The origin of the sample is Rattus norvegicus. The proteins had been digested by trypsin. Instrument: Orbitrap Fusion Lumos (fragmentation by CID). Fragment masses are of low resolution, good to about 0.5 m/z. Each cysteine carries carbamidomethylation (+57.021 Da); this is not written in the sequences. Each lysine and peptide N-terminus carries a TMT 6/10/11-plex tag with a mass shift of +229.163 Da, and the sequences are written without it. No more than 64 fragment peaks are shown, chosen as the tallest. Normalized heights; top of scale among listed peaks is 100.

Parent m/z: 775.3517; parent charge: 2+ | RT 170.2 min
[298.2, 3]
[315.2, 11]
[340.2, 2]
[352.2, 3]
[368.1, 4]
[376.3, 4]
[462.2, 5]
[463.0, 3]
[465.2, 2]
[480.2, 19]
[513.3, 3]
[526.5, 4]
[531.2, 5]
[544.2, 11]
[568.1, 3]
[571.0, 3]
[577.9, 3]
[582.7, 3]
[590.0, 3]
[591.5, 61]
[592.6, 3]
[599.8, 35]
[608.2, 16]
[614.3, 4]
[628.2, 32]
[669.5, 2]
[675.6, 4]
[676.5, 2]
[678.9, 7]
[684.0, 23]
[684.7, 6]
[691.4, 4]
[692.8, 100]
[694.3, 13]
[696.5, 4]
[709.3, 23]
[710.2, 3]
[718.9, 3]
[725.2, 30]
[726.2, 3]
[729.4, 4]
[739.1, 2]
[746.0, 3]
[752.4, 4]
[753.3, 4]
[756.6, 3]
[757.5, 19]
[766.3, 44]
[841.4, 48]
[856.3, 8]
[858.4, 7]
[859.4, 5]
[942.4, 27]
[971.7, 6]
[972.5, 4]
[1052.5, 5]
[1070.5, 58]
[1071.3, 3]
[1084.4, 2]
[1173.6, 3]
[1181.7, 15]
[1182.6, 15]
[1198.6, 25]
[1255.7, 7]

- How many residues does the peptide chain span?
  11 residues long.

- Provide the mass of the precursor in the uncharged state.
  That works out to 1548.689 Da: (m/z − 1.00728) × 2.

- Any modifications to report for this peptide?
  No reportable modification.

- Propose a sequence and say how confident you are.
  1) EGDYFTQQGEF [99%]

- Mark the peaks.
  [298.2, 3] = none
[315.2, 11] = none
[340.2, 2] = none
[352.2, 3] = y3
[368.1, 4] = none
[376.3, 4] = none
[462.2, 5] = y4-H2O
[463.0, 3] = none
[465.2, 2] = none
[480.2, 19] = y4
[513.3, 3] = b3-H2O
[526.5, 4] = none
[531.2, 5] = b3
[544.2, 11] = none
[568.1, 3] = none
[571.0, 3] = none
[577.9, 3] = none
[582.7, 3] = none
[590.0, 3] = none
[591.5, 61] = none
[592.6, 3] = none
[599.8, 35] = none
[608.2, 16] = y5
[614.3, 4] = none
[628.2, 32] = none
[669.5, 2] = none
[675.6, 4] = none
[676.5, 2] = none
[678.9, 7] = none
[684.0, 23] = none
[684.7, 6] = none
[691.4, 4] = y6-H2O
[692.8, 100] = none
[694.3, 13] = b4
[696.5, 4] = none
[709.3, 23] = y6
[710.2, 3] = y6 M+1
[718.9, 3] = none
[725.2, 30] = none
[726.2, 3] = none
[729.4, 4] = none
[739.1, 2] = none
[746.0, 3] = none
[752.4, 4] = none
[753.3, 4] = none
[756.6, 3] = none
[757.5, 19] = none
[766.3, 44] = prec-H2O++
[841.4, 48] = b5
[856.3, 8] = y7
[858.4, 7] = none
[859.4, 5] = none
[942.4, 27] = b6
[971.7, 6] = none
[972.5, 4] = none
[1052.5, 5] = b7-H2O
[1070.5, 58] = b7
[1071.3, 3] = b7 M+1
[1084.4, 2] = none
[1173.6, 3] = none
[1181.7, 15] = b8-NH3
[1182.6, 15] = none
[1198.6, 25] = b8
[1255.7, 7] = b9

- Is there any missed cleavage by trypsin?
  Missed sites: 0.